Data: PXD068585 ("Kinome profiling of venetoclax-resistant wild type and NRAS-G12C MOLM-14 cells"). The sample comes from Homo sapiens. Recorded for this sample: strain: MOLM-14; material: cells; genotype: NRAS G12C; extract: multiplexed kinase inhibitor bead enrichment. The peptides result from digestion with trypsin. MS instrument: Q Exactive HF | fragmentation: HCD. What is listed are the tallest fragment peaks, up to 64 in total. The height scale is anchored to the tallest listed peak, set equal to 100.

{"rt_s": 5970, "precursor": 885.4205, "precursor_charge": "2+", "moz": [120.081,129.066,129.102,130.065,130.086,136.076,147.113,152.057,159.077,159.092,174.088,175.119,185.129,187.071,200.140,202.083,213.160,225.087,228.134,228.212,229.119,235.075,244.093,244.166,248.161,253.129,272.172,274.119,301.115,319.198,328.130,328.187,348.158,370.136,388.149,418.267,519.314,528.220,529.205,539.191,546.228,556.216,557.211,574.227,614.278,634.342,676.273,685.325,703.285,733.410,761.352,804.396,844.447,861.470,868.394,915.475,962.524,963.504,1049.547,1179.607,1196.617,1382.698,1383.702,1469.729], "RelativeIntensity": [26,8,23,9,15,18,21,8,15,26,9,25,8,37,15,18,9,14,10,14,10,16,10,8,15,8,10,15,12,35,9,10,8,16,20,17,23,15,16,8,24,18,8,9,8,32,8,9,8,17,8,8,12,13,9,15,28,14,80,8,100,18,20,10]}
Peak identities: 147.113 = y1 +K | 248.161 = y2 +T | 319.198 = y3 +A | 418.267 = y4 +V | 519.314 = y5 +T | 634.342 = y6 +D | 733.410 = y7 +V | 861.470 = y8 +Q | 962.524 = y9 +T | 1049.547 = y10 +S | 1196.617 = y11 +F | 1382.698 = y12 +W | 1469.729 = y13 +S | 187.071 = b2 +GE | 301.115 = b3 +N | 388.149 = b4 +S | 574.227 = b5 +W | 129.102 = y1-H2O | 130.086 = y1-NH3 | 844.447 = y8-NH3 | 370.136 = b4-H2O | 556.216 = b5-H2O | 703.285 = b6-H2O | 159.077 = a2 | 546.228 = a5 | 174.088 = NS-CO internal | 200.140 = QV-CO internal | 202.083 = NS internal | 228.134 = QV internal | 244.093 = EN internal | 274.119 = SW internal | 120.081 = imm F | 159.092 = imm W | 1383.702 = y12 iso1
Candidates, best first:
1. GENSWFSTQVDTVATK, very high
Mods: none | Calculated mass: 1768.8268 Da | Precursor mass error: -0.2 ppm | Intensity explained: 70% | Bonds covered: 14 of 15 | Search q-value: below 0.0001 | Measured neutral mass: 1768.826 Da | Residues whose order the peaks leave open: G1-E2